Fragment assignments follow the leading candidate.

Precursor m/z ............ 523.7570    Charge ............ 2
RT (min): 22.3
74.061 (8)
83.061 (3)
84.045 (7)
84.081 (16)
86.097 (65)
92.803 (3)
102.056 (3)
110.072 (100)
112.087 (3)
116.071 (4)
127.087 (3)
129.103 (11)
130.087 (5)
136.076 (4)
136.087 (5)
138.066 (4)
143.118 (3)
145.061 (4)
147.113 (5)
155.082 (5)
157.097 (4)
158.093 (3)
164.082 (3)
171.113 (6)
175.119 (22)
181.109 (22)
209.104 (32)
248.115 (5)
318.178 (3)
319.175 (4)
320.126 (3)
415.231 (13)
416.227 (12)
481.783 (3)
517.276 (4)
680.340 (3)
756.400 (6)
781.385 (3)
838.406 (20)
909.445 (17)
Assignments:
74.061 T immonium
86.097 L/I immonium
110.072 H immonium
112.087 R-NH3 immonium
136.076 Y immonium
143.118 internal GL-CO
158.093 y1-NH3
171.113 internal GL
175.119 y1
181.109 a2
209.104 b2
248.115 b3-H2O
517.276 y5
680.340 y6
781.385 y7
838.406 y8
909.445 y9
Top hit: HAGTYGLGDR (confidence 99%)
Chemical formula: C44H67N15O15
Precursor error: +5.1 ppm
Protein: Microtubule-associated protein tau (MAPT, P10636)
Precursor neutral mass: 1045.499 Da
Termini: one end was not made by the enzyme

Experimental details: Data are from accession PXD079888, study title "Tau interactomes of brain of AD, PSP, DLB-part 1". organism=Homo sapiens. Sample conditions: material: postmortem brain; clinical group: dementia with Lewy bodies; treatment: pull-down with T18 anti-misfolded tau antibody. The proteins underwent trypsin digestion. Spectra were recorded on Q Exactive using HCD fragmentation.